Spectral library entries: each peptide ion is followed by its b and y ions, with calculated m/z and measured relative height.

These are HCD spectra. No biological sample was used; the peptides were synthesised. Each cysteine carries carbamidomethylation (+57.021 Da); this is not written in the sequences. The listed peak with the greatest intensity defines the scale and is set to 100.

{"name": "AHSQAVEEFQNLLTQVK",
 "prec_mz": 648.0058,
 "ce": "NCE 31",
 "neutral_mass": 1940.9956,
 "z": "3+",
 "x": [1348.711,1127.512,943.557,898.452,867.457,852.385,815.499,784.889,723.342,701.456,610.338,594.299,588.372,500.230,495.231,475.287,424.194,374.240,362.175,296.135,246.181,209.103,147.113],
 "h": [3,4,5,23,16,36,30,1,17,14,9,41,36,8,37,42,18,17,19,8,20,11,100],
 "ann": ["y11","b10","y8","b16^2+","y15^2+","b8","y7","b14^2+","b7","y6","y10^2+","b6","y5","b9^2+","b5","y4","b4","y3","b7^2+","b3","y2","b2","y1"]}

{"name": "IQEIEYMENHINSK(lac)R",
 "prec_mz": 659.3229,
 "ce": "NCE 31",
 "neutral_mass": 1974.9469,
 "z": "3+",
 "x": [1363.642,1200.579,1069.538,940.496,931.939,907.423,867.909,826.453,803.388,746.846,689.394,682.325,576.310,535.273,470.752,462.267,413.730,371.193,345.201,242.150,175.119],
 "h": [6,4,12,15,11,5,36,15,11,20,9,7,37,8,2,8,4,21,1,100,38],
 "ann": ["y10","y9","y8","y7","y14^2+","b7","y13^2+","y6","y12^2+","y11^2+","y5","y10^2+","y4","y8^2+","y7^2+","y3","y6^2+","b3","y5^2+","b2","y1"]}

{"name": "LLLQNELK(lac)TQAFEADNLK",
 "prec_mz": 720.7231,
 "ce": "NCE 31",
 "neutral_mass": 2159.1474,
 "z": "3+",
 "x": [1336.674,1253.710,1136.558,1125.651,1035.510,1024.604,910.955,907.452,836.415,824.488,736.411,725.383,711.404,689.346,668.841,662.877,582.361,568.783,560.304,518.259,512.805,489.267,468.318,418.711,374.240,340.259,260.197,227.175,147.113],
 "h": [4,1,30,1,15,20,1,78,100,22,1,1,29,50,2,2,5,11,62,3,4,52,10,4,31,14,13,71,33],
 "ann": ["y11","b10","y10","b9","y9","b8","y15^2+","y8","y7","b7","b12^2+","y12^2+","b6","y6","y11^2+","b11^2+","b5","y10^2+","y5","y9^2+","b8^2+","y4","b4","y7^2+","y3","b3","y2","b2","y1"]}

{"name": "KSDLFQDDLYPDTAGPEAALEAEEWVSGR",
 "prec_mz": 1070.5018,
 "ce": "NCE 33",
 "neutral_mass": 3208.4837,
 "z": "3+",
 "x": [1609.738,1600.760,1543.739,1538.701,1446.686,1317.643,1246.606,1225.573,1175.569,1062.485,949.426,933.442,862.405,834.399,733.363,719.372,604.320,591.314,444.245,418.241,319.172,232.140,175.119],
 "h": [11,20,29,10,8,34,52,76,61,100,17,71,33,10,29,10,35,7,7,24,40,15,20],
 "ann": ["b14","y15","y14","b13","y13","y12","y11","b10","y10","y9","b8","y8","y7","b7","y6","b6","y5","b5","b4","y4","y3","y2","y1"]}

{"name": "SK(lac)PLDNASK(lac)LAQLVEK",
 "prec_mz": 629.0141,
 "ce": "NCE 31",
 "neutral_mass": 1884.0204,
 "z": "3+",
 "x": [1272.716,1087.636,1085.547,1000.604,800.488,799.443,798.399,727.362,699.367,687.404,635.338,616.366,613.319,599.819,500.806,498.292,488.308,443.219,399.703,385.208,375.224,364.185,308.687,307.163,288.155,276.155,147.113],
 "h": [3,20,9,39,83,29,36,41,1,95,3,33,11,2,4,18,30,10,3,13,50,9,2,6,100,35,65],
 "ann": ["y11","y9","b9","y8","y7","y14^2+","b7","b6","b12^2+","y6","b11^2+","y5","b5","b10^2+","y8^2+","b4","y4","b8^2+","b7^2+","b3","y3","b6^2+","y5^2+","b5^2+","b2","y2","y1"]}

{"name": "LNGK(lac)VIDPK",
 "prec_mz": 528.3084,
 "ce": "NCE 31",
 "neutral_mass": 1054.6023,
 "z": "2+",
 "x": [942.525,909.504,828.483,812.451,771.461,697.424,584.340,571.345,485.272,472.277,471.766,359.193,285.156,244.166,228.134,147.113],
 "h": [8,1,13,1,1,1,3,12,5,6,1,10,10,100,9,23],
 "ann": ["y8","b8","y7","b7","y6","b6","b5","y5","b4","y4","y8^2+","y3","b3","y2","b2","y1"]}

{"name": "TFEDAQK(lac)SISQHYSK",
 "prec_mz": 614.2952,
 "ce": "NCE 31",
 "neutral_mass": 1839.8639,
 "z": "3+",
 "x": [1277.648,1149.590,949.474,892.405,870.415,862.442,796.881,749.358,732.360,722.839,692.289,674.846,662.326,654.309,639.328,575.299,564.230,534.267,493.193,490.222,446.706,431.725,397.208,249.123,234.145,147.113],
 "h": [1,31,94,2,16,69,65,81,46,1,3,15,20,5,18,52,13,35,3,4,3,5,34,100,45,99],
 "ann": ["y10","y9","y8","b7","y14^2+","y7","y13^2+","y6","y12^2+","b12^2+","b6","y11^2+","y5","b11^2+","y10^2+","y9^2+","b5","y4","b4","b8^2+","b7^2+","y7^2+","y3","b2","y2","y1"]}